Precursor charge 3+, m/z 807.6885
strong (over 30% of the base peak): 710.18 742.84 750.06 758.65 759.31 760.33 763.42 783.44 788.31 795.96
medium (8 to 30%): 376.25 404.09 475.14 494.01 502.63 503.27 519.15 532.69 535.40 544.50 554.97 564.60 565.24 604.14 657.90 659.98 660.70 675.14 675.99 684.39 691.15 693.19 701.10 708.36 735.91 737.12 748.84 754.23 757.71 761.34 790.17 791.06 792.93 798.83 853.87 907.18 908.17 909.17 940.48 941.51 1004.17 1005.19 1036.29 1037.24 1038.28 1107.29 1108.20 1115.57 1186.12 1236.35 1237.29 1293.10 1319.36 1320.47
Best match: [+229.1629]-IC[+57.0215]EQFEAET[+79.9663]PTDSEATQR
Certainty: 95%
Mods: a TMT 6/10/11-plex tag on the N-terminus, carbamidomethylation on C2 and phosphorylation on T9
Chemical formula: C94[13C]4H155N25[15N]O41PS
Calculated monoisotopic mass: 2420.0406 Da
Mass error: +1.3 ppm
Intensity explained: 30%
Taxon: Mus musculus
Neutral mass: 2420.044 Da
Order taken from the database: I1-E6, P10-D12, E14-A15, T16-R18
Ion assignments:
404.09 y3
475.14 y4 or a2
502.63 y9^2
604.14 y5
657.90 y11^2
691.15 y6
693.19 y12^2
748.84 b10-H2O^2 or y13-H2O^2
757.71 y13^2 or b10^2
759.31 b11-H3PO4^2
907.18 y8 or b5
909.17 b13^2
1004.17 y9
1036.29 b6
1037.24 b6 isotope
1107.29 b7
1108.20 b7 isotope
1236.35 b8
1319.36 b9-H3PO4

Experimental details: Sample organism: Mus musculus. Protein digestion was performed with trypsin. The spectra were recorded with CID fragmentation. Fragment masses are of low resolution, good to about 0.5 m/z.